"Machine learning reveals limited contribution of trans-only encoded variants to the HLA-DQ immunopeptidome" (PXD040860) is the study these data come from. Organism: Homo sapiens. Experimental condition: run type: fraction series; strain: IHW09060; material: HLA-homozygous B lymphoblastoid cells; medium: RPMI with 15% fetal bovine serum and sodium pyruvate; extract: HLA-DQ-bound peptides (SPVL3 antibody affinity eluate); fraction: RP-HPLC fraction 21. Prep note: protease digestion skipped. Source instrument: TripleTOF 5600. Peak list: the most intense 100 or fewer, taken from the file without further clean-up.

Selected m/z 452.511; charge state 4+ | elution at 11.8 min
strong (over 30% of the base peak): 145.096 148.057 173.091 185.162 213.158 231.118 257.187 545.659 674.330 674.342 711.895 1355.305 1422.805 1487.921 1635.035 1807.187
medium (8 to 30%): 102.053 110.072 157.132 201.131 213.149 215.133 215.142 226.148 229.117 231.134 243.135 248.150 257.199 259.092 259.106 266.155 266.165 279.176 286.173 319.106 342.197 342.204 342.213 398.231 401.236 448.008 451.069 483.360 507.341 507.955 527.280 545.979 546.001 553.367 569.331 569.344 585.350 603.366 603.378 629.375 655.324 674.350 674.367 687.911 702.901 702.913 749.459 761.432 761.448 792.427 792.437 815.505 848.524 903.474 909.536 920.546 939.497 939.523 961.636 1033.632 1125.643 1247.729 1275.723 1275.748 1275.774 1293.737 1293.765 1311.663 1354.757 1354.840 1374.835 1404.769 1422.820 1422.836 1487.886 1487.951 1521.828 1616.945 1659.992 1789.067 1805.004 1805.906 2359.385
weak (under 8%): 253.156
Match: TALVELLKHKPKATEE
Confidence: 0.99
Calculated mass: 1806.0251 Da
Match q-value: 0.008
Protein: Albumin (ALB, P02769)
Location: 550-565
Measured neutral mass: 1806.015 Da
Order taken from the database: L6-K8, H9-K10, P11-E15
Interpreted peaks:
148.057	y1
674.330	y6
939.497	y8
1293.765	y11
1422.805	y12
711.895	y12^2
1521.828	y13
761.432	y13^2
507.955	y13^3
545.659	y14^3
569.331	y15^3
173.091	b2
286.173	b3
1659.992	b15
259.092	y2-18
1275.748	y11-18
1404.769	y12-18
702.901	y12-18^2
1616.945	y14-18
145.096	a2
448.008	parent-18^4
342.204	int. LVE
398.231	int. PKAT
507.341	int. LKHK
527.280	int. PKATE
102.053	immonium E
110.072	immonium H
546.001	y14^3 13C